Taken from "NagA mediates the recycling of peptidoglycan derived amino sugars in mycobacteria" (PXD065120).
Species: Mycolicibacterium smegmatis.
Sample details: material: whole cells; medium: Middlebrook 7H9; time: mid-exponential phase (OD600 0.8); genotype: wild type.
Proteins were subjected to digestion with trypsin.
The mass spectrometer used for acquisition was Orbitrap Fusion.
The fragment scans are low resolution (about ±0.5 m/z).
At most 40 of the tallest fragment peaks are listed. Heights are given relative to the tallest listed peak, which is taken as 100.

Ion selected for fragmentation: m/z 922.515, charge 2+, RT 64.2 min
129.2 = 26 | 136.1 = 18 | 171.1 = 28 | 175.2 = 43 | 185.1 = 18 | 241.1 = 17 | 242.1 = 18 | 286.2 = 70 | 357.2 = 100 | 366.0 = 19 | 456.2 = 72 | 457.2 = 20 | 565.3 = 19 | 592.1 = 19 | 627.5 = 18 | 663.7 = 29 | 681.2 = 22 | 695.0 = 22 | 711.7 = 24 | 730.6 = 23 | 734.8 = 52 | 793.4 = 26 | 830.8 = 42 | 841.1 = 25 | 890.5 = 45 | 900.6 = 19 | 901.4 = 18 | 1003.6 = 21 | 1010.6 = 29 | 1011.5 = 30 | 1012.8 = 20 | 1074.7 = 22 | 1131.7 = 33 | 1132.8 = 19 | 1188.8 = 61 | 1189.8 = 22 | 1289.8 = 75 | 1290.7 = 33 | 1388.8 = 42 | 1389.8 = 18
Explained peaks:
175.2,y(1) +R
1003.6,y(10)
1074.7,y(11) +A
1131.7,y(12) +G
1188.8,y(13) +G
1289.8,y(14) +T
1388.8,y(15) +V
695.0,y(15)++
286.2,b(3) +DAV
357.2,b(4) +A
456.2,b(5) +V
457.2,b(5) iso1
1132.8,y(12) iso1
1189.8,y(13) iso1
1290.7,y(14) iso1
1389.8,y(15) iso1
First choice: DAVAVVTGGASGLGLATTKR (90%)
Modified residues: none | Monoisotopic mass: 1843.0163 Da | Bond coverage: 9 of 19 | Measured neutral mass: 1843.015 Da | Residues the ladder does not order: D1-V3, S11-K19